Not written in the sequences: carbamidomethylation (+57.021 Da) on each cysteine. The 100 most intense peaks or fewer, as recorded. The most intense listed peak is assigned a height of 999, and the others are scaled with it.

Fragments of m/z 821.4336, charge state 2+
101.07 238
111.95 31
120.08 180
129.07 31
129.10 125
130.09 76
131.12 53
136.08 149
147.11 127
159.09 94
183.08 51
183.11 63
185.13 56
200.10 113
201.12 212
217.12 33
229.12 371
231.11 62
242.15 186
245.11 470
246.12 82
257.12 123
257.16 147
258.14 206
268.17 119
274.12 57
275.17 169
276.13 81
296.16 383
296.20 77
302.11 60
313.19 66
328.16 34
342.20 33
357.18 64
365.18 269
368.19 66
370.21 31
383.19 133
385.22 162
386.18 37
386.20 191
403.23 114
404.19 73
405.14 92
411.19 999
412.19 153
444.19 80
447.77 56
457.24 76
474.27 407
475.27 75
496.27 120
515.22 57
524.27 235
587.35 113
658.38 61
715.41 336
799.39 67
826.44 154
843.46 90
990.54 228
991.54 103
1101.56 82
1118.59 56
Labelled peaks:
* 101.07 = imm Q
* 120.08 = imm F
* 129.07 = internal GA
* 129.10 = y1-H2O
* 130.09 = y1-NH3
* 147.11 = y1
* 183.08 = b2
* 185.13 = internal AL
* 200.10 = internal AQ
* 201.12 = internal LD-CO
* 229.12 = internal LD
* 242.15 = internal LQ
* 257.12 = internal QQ
* 257.16 = y2-H2O
* 258.14 = y2-NH3
* 268.17 = a3
* 275.17 = y2
* 276.13 = internal QF
* 296.16 = b3
* 313.19 = internal IAQ
* 328.16 = internal AQQ
* 342.20 = internal LDL
* 357.18 = internal DLQ
* 370.21 = internal QGAI
* 383.19 = a4
* 385.22 = y3-H2O
* 386.20 = y3-NH3
* 403.23 = y3
* 404.19 = internal QFQ
* 411.19 = b4
* 412.19 = b4 13C
* 457.24 = y4-NH3
* 474.27 = y4
* 475.27 = y4 13C
* 496.27 = a5
* 524.27 = b5
* 587.35 = y5
* 658.38 = y6
* 715.41 = y7
* 799.39 = b7
* 826.44 = y8-NH3
* 843.46 = y8
* 990.54 = y9
* 991.54 = y9 13C
* 1101.56 = y10-NH3
* 1118.59 = y10
Proposed peptide: [Gln->pyro-Glu]-QALDLQFQGAIAQQK
Confidence in the match: 99%
Calculated mass: 1640.8522 Da; Explained intensity: 79%

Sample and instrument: The specimen is from Synechococcus elongatus PCC 7942 = FACHB-805. Recorded for this sample: strain: PCC 7942; material: isolated thylakoid membranes; genotype: wild type; medium: BG11; treatment: growth light (40 µmol photons m-2 s-1); time: 14 days. Cleavage enzyme: trypsin. The instrument in this experiment was Q Exactive.